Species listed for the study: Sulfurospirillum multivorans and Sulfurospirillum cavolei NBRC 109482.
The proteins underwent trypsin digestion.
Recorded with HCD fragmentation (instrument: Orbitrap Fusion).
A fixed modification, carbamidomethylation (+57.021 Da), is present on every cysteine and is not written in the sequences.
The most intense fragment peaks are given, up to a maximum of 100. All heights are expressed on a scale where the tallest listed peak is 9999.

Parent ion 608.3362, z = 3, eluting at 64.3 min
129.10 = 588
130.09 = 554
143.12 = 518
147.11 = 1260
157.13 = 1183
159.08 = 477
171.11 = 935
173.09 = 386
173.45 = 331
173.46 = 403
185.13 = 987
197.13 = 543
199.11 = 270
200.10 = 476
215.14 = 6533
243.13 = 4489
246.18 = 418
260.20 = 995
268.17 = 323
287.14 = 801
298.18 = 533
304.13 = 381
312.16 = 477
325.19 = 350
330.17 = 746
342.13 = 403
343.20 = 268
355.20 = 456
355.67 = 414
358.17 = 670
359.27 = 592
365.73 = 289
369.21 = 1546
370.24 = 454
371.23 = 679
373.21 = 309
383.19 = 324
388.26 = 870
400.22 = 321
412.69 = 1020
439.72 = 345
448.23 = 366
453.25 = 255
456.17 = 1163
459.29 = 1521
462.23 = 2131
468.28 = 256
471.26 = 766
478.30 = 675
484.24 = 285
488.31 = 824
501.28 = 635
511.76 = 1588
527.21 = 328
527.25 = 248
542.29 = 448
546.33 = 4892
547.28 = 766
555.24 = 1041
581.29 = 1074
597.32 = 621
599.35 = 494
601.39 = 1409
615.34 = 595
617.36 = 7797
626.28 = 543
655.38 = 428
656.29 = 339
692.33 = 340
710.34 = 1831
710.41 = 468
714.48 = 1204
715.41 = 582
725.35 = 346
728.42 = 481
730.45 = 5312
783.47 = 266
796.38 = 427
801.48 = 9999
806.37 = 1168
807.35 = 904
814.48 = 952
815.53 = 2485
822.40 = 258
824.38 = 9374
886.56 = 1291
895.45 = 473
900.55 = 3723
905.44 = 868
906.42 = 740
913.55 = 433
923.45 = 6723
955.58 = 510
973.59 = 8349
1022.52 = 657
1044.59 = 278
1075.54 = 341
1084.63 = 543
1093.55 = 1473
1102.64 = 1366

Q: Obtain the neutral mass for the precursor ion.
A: Applying (m/z − 1.00728) × 3 yields 1821.987 Da.

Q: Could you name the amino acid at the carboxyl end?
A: Residue: lysine (K).

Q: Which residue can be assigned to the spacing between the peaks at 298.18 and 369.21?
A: Delta = 71.03; match: alanine (A) (residue mass 71.04).

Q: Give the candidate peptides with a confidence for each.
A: TPVAPDENVVALASAQLK
Match confidence: high
Alternative assignments: nothing close

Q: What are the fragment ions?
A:
147.11: y1
260.20: y2
388.26: y3
459.29: y4
546.33: y5
617.36: y6
730.45: y7
365.73: y7++
801.48: y8
900.55: y9
199.11: b2
298.18: b3
369.21: b4
581.29: b6
710.34: b7
824.38: b8
923.45: b9
1022.52: b10
1093.55: b11
129.10: y1-H2O
130.09: y1-NH3
370.24: y3-H2O
371.23: y3-NH3
599.35: y6-H2O
783.47: y8-H2O
692.33: b7-H2O
806.37: b8-H2O
807.35: b8-NH3
905.44: b9-H2O
906.42: b9-NH3
1075.54: b11-H2O
171.11: a2
796.38: a8
895.45: a9
157.13: int(AL-CO)
159.08: int(AS)
185.13: int(AL)
197.13: int(PV)
200.10: int(AQ)
268.17: int(PVA)
287.14: int(SAQ)
342.13: int(PDE)
343.20: int(ALAS)
358.17: int(ASAQ)
383.19: int(VAPD)
400.22: int(SAQL)
456.17: int(PDEN)
555.24: int(PDENV)
Further peaks fit a co-eluting peptide: LESATLLELVK [z=2] - b2 243.13, y2 246.18, b3 330.17, y3 359.27, y4 488.31, y5 601.39, b6 615.34, y6 714.48, b7 728.42, y7 815.53, y8 886.56, y9 973.59, y10 1102.64